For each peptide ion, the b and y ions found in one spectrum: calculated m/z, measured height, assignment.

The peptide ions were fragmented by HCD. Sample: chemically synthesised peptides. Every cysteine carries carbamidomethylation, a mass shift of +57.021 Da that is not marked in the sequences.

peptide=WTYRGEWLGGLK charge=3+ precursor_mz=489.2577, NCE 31
147.113 210 y1
244.166 20 y5^2
260.197 60 y2
288.134 20 b2
317.218 60 y3
374.240 390 y4
487.324 160 y5
508.288 20 y9^2
589.819 390 y10^2
640.343 999 y11^2
660.330 150 b11^2
673.403 50 y6
793.363 40 b6
859.467 20 y8
979.442 20 b7

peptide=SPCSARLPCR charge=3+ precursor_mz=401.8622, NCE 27
175.119 50 y1
185.092 50 b2
345.123 10 b3
386.716 50 y6^2
430.232 320 y7^2
432.202 50 y3
510.247 999 y8^2
545.286 50 y4
558.774 350 y9^2
701.388 20 y5

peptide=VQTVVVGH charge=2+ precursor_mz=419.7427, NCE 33
156.077 999 y1
213.098 929 y2
228.134 350 b2
312.167 629 y3
329.182 70 b3
411.235 380 y4
510.303 150 y5
611.351 300 y6
739.410 20 y7

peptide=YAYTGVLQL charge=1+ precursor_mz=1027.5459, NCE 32
235.108 599 b2
260.160 589 y2
373.245 410 y3
398.171 400 b3
499.219 280 b4
529.334 40 y5
556.240 789 b5
630.382 100 y6
655.309 999 b6
768.393 290 b7
793.445 50 y7
896.451 70 b8

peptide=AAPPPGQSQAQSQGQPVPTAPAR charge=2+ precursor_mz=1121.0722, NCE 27
343.209 27 y3
612.346 82 y6
808.468 41 y8
952.982 27 y19^2
1001.509 82 y20^2
1050.035 999 y21^2

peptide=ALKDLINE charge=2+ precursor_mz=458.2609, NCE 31
148.060 839 y1
185.128 340 b2
262.103 739 y2
428.250 470 b4
541.334 999 b5
654.419 470 b6
731.393 380 y6

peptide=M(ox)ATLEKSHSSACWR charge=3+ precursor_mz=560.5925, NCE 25
175.119 38 y1
219.080 365 b2
320.127 77 b3
383.669 19 y6^2
452.198 58 y7^2
457.724 135 b8^2
495.714 77 y8^2
501.240 96 b9^2
521.229 38 y3
559.762 154 y9^2
562.254 19 b5
592.266 77 y4
624.283 250 y10^2
679.298 173 y5
680.825 461 y11^2
731.349 999 y12^2
766.330 288 y6
766.867 269 y13^2
903.389 38 y7
990.421 19 y8

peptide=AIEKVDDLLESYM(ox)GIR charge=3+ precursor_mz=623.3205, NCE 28
175.119 100 y1
185.128 60 b2
288.203 20 y2
328.165 70 y5^2
345.224 210 y3
371.681 60 y6^2
386.198 40 b7^2
436.203 30 y7^2
442.740 70 b8^2
492.260 210 y4
492.745 60 y8^2
499.282 40 b9^2
541.334 30 b5
563.803 30 b10^2
607.319 20 b11^2
655.323 240 y5
742.355 719 y6
771.388 390 b7
842.417 80 y14^2
871.398 789 y7
884.472 999 b8
984.482 100 y8
997.556 220 b9
1126.599 50 b10
1213.631 20 b11